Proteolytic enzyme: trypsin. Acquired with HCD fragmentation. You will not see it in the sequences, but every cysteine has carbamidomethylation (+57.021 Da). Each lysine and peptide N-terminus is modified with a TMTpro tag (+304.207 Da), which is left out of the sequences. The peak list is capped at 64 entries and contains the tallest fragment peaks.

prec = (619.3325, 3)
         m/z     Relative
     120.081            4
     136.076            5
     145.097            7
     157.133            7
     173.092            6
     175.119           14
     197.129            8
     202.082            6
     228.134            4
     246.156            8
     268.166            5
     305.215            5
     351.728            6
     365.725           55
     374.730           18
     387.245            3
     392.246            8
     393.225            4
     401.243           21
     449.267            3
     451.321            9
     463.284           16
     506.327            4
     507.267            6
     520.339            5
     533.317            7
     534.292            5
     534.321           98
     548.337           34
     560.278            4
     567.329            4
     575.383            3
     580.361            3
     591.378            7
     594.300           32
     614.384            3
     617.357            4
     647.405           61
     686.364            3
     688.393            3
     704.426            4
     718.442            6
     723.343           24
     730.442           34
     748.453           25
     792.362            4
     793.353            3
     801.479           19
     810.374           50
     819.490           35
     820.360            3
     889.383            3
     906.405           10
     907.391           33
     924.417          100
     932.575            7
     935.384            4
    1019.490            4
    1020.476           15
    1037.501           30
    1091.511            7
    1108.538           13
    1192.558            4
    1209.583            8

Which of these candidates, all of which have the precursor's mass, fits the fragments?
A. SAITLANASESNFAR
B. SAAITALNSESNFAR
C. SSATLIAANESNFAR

SAAITALNSESNFAR (B).

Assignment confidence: 0.99
Fragment annotation:
120.081 immonium F
145.097 int(TA-CO)
173.092 int(TA)
175.119 y_1
202.082 int(NS)
228.134 int(LN)
246.156 y_2
305.215 tag ion
392.246 b_1
393.225 y_3
463.284 b_2
506.327 a_3
507.267 y_4
534.321 b_3
594.300 y_5
647.405 b_4
723.343 y_6
730.442 b_5-H2O
748.453 b_5
792.362 y_7-H2O
793.353 y_7-NH3
801.479 b_6-H2O
810.374 y_7
819.490 b_6
906.405 y_8-H2O
907.391 y_8-NH3
924.417 y_8
932.575 b_7
1019.490 y_9-H2O
1020.476 y_9-NH3
1037.501 y_9
1091.511 y_10-NH3
1108.538 y_10
1192.558 y_11-NH3
1209.583 y_11